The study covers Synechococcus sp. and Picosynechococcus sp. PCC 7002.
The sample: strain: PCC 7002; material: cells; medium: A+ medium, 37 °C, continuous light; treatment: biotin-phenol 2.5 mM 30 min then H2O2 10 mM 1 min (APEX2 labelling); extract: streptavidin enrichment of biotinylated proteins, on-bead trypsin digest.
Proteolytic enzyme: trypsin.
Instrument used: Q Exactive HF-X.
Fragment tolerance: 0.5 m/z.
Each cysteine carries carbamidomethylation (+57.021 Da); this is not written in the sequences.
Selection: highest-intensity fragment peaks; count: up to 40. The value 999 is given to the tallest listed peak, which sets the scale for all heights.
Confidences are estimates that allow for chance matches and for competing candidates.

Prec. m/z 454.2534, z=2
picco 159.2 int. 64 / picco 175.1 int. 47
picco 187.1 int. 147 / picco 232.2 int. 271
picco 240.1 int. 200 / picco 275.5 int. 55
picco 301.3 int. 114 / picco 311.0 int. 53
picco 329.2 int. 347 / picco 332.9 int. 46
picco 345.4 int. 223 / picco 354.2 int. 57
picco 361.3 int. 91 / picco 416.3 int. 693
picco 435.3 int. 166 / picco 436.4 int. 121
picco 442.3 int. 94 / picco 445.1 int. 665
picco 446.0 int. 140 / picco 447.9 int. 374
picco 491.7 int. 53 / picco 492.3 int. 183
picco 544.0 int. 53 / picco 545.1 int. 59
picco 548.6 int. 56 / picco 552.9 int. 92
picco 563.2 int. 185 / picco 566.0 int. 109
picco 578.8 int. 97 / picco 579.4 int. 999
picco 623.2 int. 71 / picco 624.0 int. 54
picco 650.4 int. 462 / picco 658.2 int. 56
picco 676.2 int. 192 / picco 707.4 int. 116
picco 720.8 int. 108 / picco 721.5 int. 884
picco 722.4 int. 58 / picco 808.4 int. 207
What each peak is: 175.1 -> y1 +R | 232.2 -> y2 +G | 345.4 -> y3 +L | 416.3 -> y4 +A | 579.4 -> y5 +Y | 650.4 -> y6 +A | 721.5 -> y7 +A | 361.3 -> y7(2+) | 808.4 -> y8 +S | 187.1 -> b2 +VS | 329.2 -> b4 +AA | 492.3 -> b5 +Y | 563.2 -> b6 +A | 240.1 -> b3-H2O | 311.0 -> b4-H2O | 545.1 -> b6-H2O | 159.2 -> a2 | 445.1 -> parent-H2O(2+) | 722.4 -> y7 13C
Rank 1: VSAAYALGR 0.99
PTMs: none | Precursor error: -0.1 ppm | Backbone bonds with an ion: 8 of 8 | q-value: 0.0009 | Order not fixed by the main ion series: none